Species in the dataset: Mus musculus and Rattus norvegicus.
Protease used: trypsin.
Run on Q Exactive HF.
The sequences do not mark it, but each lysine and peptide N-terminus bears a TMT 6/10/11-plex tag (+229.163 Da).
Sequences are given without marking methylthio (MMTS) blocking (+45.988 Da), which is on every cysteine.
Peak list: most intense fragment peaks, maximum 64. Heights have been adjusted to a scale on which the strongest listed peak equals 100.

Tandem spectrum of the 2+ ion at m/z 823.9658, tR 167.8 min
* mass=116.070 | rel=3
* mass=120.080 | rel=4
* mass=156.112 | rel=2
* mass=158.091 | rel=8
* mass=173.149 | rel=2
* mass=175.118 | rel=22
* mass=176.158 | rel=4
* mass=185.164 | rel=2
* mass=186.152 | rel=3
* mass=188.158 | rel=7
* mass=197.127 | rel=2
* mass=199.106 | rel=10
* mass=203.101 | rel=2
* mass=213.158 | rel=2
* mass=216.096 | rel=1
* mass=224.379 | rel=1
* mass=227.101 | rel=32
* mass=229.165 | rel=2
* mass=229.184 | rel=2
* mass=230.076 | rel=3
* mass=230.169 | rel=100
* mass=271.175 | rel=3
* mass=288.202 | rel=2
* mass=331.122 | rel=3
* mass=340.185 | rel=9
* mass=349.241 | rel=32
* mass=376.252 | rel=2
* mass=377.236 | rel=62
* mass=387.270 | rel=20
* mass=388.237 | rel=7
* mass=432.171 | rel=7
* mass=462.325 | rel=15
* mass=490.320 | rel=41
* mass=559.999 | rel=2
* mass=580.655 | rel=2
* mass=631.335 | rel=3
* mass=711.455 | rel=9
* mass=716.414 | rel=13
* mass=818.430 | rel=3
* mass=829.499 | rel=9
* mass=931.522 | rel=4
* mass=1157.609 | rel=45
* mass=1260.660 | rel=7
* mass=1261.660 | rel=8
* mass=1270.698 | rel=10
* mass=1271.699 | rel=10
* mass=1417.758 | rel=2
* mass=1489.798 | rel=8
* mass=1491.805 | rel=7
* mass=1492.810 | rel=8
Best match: FIPEITTNDVLR
Certainty: secure
Mods: only the fixed ones | Error: -4.3 ppm | Matched intensity: 86% | Bonds covered: 7 of 11 | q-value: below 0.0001 | Taxon: Rattus norvegicus | Neutral mass: 1645.917 Da | Residues whose order the peaks leave open: P3-E4, T6-D9
Fragment ions:
  175.118 y1
  288.202 y2
  387.270 y3
  818.430 y7
  931.522 y8
  1157.609 y10
  1270.698 y11
  377.236 b1
  490.320 b2
  716.414 b4
  829.499 b5
  1260.660 b9
  158.091 y1-NH3
  271.175 y2-NH3
  349.241 a1
  462.325 a2
  185.164 int. VL-CO
  199.106 int. PE-CO
  203.101 int. TT
  213.158 int. VL
  216.096 int. TN
  227.101 int. PE
  230.076 int. ND
  331.122 int. TND
  340.185 int. IPE
  432.171 int. TTND
  120.080 imm F
  230.169 intact tag
  1261.660 b9 iso1
  1271.699 y11 iso1